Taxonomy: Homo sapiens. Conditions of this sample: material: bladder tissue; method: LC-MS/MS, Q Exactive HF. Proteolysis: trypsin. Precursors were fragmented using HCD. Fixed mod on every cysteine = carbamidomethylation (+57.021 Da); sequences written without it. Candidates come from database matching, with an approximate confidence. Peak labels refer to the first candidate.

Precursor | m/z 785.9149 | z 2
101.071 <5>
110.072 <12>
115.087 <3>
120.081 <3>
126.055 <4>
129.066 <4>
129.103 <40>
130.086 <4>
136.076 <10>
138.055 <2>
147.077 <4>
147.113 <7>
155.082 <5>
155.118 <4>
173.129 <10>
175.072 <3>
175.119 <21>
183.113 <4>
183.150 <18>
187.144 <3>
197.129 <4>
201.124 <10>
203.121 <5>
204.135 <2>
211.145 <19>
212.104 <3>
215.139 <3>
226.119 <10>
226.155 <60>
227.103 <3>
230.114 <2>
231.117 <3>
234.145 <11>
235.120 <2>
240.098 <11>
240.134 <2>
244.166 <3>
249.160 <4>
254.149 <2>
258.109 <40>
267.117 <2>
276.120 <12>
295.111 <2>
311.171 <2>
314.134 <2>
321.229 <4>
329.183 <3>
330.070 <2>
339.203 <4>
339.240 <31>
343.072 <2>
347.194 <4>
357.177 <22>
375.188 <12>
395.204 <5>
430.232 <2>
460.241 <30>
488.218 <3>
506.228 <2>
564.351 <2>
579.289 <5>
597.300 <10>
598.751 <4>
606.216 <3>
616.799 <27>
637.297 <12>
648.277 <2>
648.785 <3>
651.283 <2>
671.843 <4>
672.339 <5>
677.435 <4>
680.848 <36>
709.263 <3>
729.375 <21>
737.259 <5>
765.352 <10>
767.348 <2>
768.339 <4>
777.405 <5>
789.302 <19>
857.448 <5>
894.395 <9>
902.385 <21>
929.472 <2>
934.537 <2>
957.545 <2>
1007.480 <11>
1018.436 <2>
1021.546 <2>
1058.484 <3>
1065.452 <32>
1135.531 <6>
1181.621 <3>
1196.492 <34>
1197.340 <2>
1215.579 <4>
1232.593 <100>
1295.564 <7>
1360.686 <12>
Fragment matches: [(175.119, "y(1)"), (637.297, "y(5)"), (765.352, "y(6)"), (894.395, "y(7)"), (1007.480, "y(8)"), (1135.531, "y(9)"), (1232.593, "y(10)"), (616.799, "y(10)^2+"), (1360.686, "y(11)"), (680.848, "y(11)^2+"), (729.375, "y(12)^2+"), (211.145, "b(2)"), (339.240, "b(3)"), (564.351, "b(5)"), (677.435, "b(6)"), (934.537, "b(8)"), (671.843, "y(11)-H2O^2+"), (672.339, "y(11)-NH3^2+"), (321.229, "b(3)-H2O"), (183.150, "a(2)"), (777.405, "parent-NH3^2+"), (339.203, "int. PQL"), (101.071, "imm Q"), (136.076, "imm Y")]
Peptide candidates:
1) LPKPQLEQPYSDR [0.99]
Modified residues: none
Monoisotopic mass: 1569.8151 Da
Precursor error: +0.1 ppm
Share of listed intensity explained: 40%
Bonds covered: 9 of 12
Protein match: Serine/threonine-protein kinase LMTK2 (LMTK2, Q8IWU2)
Protein positions: 370-382
Organism: Homo sapiens
Observed mass: 1569.815 Da
Stretches of unproven order: P9-D12